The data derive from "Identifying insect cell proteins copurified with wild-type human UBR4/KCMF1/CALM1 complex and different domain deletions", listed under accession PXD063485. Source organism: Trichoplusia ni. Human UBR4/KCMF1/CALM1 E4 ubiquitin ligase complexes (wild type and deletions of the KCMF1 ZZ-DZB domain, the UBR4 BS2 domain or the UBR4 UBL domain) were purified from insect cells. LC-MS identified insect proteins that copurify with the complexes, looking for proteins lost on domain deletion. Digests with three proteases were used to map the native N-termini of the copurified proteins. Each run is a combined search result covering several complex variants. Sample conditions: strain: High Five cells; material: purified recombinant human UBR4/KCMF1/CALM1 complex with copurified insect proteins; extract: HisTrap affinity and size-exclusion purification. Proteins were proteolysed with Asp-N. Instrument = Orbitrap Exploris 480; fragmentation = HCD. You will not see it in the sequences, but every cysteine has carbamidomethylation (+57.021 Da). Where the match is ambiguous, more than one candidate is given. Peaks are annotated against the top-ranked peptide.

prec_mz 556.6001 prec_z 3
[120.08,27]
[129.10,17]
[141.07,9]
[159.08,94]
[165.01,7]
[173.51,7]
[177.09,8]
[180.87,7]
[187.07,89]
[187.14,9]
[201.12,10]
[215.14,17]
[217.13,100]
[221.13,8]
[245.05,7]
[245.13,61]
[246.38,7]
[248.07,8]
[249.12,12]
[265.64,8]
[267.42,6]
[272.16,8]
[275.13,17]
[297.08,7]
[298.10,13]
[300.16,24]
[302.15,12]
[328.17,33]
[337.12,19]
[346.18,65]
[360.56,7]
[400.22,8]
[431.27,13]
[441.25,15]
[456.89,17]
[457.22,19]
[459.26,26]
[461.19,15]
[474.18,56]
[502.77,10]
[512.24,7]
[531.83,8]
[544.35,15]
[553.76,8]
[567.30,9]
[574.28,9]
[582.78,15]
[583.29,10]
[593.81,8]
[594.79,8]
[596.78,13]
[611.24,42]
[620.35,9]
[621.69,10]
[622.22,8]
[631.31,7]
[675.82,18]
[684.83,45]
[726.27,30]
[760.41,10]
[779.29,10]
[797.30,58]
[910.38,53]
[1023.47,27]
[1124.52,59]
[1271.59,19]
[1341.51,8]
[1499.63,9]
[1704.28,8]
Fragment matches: 177.09 (y2), 337.12 (y3), 474.18 (y4), 611.24 (y5), 726.27 (y6), 797.30 (y7), 910.38 (y8), 1023.47 (y9), 512.24 (y9++), 1124.52 (y10), 1271.59 (y11), 684.83 (y12++), 456.89 (y12+++), 187.07 (b2), 300.16 (b3), 779.29 (y7-H2O), 553.76 (y10-H2O++), 675.82 (y12-H2O++), 159.08 (a2), 272.16 (a3), 187.14 (int TL-CO), 215.14 (int TL), 217.13 (int PF-CO), 221.13 (int FT-CO), 245.13 (int PF), 248.07 (int CS), 249.12 (int FT), 275.13 (int HH), 298.10 (int HC), 328.17 (int PFT-H2O), 346.18 (int PFT), 459.26 (int IPFT), 461.19 (int ADHH), 120.08 (imm. F), 457.22 (y12+++ 13C)
Peptide call: DAIPFTLLADHHCSA - almost certain
Mods: only the fixed ones; Precursor mass error: +0.7 ppm; Share of listed intensity explained: 78%; Protein match: WD repeat-containing protein 26 (LOC113497806, A0A7E5VZ16); Residues: 231-245; Organism: Trichoplusia ni; Order not fixed by the main ion series: D1-A2, S14-A15